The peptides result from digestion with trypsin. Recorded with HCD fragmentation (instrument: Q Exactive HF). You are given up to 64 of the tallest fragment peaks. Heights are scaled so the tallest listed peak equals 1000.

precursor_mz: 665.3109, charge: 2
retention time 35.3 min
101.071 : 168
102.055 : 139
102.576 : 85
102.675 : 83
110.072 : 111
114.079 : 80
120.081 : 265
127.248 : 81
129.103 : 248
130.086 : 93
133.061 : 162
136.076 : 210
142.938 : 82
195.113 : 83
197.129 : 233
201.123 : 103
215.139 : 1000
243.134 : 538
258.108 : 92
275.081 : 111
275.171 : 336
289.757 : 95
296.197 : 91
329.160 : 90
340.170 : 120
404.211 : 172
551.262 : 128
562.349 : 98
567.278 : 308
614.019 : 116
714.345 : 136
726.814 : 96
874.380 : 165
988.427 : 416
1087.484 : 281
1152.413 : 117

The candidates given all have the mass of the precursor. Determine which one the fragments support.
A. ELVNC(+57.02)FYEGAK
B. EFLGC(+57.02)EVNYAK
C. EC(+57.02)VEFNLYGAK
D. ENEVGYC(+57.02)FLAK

Option A, ELVNC(+57.02)FYEGAK. Series b and y, matched ions: 8 for A, 0 for B, 1 for C and 0 for D.

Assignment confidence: 99%
Interpreted peaks:
| m/z | ion |
|---|---|
| 102.055 | a(1) |
| 120.081 | Imm-F |
| 129.103 | y(1)-H2O |
| 130.086 | y(1)-NH3 |
| 136.076 | Imm-Y |
| 201.123 | y(2)-NH3 |
| 215.139 | a(2) |
| 243.134 | b(2) |
| 258.108 | EGA internal |
| 275.081 | NC(+57.02) internal |
| 275.171 | y(3) |
| 404.211 | y(4) |
| 567.278 | y(5) |
| 714.345 | y(6) |
| 874.380 | y(7) |
| 988.427 | y(8) |
| 1087.484 | y(9) |